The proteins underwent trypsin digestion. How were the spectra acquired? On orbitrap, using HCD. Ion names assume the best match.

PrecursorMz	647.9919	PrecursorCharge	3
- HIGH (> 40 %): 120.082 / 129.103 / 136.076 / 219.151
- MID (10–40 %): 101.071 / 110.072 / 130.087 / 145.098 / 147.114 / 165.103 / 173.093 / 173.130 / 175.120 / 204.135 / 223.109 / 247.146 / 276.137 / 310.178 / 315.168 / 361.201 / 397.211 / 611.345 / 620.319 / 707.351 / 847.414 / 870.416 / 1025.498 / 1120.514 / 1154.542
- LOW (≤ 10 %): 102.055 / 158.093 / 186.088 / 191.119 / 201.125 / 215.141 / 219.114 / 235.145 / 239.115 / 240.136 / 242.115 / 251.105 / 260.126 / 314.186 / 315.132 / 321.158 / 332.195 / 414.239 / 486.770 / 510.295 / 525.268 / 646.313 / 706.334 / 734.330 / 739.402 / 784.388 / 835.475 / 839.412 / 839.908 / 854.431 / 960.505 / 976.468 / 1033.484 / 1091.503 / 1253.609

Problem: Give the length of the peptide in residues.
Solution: Residues: 17.

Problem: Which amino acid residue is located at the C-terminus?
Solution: It is lysine (K).

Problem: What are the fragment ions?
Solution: 101.07 -> imm Q | 102.06 -> imm E | 120.08 -> imm F | 129.10 -> y_1-H2O+ | 130.09 -> y_1-NH3+ | 136.08 -> imm Y | 147.11 -> y_1+ | 158.09 -> int. QG-CO | 173.13 -> int. IS-CO | 186.09 -> int. QG | 201.13 -> int. IS | 215.14 -> int. TI | 219.15 -> a_2+ | 223.11 -> int. SY-CO | 247.15 -> b_2+ | 251.11 -> int. SY | 276.14 -> int. FQ | 310.18 -> y_2+ | 315.13 -> int. QGE | 315.17 -> int. GEK | 361.20 -> y_6-H2O++ | 397.21 -> y_3+ | 414.24 -> int. GEKV | 510.30 -> y_4+ | 611.35 -> y_5+ | 739.40 -> y_6+ | 784.39 -> y_14++ | 839.41 -> y_15-H2O++ | 839.91 -> y_15-NH3++ | 854.43 -> y_7+ | 1025.50 -> y_9+ | 1154.54 -> y_10+ | 1253.61 -> y_11+

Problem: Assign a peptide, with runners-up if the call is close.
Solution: VFQGEKVEGNDQTISYK
Assignment confidence: secure, 99%